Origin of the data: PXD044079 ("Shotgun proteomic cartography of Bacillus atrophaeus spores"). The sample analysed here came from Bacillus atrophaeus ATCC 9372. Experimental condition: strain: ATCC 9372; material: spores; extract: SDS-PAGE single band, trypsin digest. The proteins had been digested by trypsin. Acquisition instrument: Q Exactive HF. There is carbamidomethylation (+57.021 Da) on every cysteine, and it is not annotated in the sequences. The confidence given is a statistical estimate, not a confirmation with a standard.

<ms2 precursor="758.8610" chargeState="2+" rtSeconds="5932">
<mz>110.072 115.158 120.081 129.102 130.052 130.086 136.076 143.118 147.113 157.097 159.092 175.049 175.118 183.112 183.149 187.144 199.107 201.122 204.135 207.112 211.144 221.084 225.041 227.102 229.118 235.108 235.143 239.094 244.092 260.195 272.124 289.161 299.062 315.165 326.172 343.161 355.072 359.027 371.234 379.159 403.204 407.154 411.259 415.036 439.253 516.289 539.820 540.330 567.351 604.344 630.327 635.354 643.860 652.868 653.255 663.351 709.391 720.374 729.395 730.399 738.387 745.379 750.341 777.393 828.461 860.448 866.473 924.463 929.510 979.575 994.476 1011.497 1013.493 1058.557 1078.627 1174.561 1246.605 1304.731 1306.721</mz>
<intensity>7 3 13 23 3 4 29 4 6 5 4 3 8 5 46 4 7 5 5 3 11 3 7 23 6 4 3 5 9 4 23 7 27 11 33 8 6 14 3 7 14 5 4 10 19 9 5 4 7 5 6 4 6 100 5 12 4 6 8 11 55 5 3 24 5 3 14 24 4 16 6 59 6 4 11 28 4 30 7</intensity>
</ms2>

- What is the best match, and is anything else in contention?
  VGDAYSFNFINNR (confidence 0.99)

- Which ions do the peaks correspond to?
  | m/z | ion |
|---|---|
| 120.081 | immonium F |
| 129.102 | a2 |
| 136.076 | immonium Y |
| 157.097 | b2 |
| 175.118 | y1 |
| 244.092 | internal GDA |
| 272.124 | b3 |
| 289.161 | y2 |
| 315.165 | a4 |
| 343.161 | b4 |
| 403.204 | y3 |
| 407.154 | internal GDAY |
| 516.289 | y4 |
| 663.351 | y5 |
| 750.341 | precursor-NH3++ |
| 777.393 | y6 |
| 924.463 | y7 |
| 994.476 | y8-NH3 |
| 1011.497 | y8 |
| 1174.561 | y9 |

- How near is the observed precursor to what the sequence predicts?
  Calculated m/z: 758.8626; error: -2.1 ppm.

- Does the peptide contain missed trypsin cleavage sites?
  No, none.

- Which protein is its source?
  YycO (BATR1942_18205, A0ABM5M314), residues 185 to 197.

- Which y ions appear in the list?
  y1, y2, y3, y4, y5, y6, y7, y8 and y9.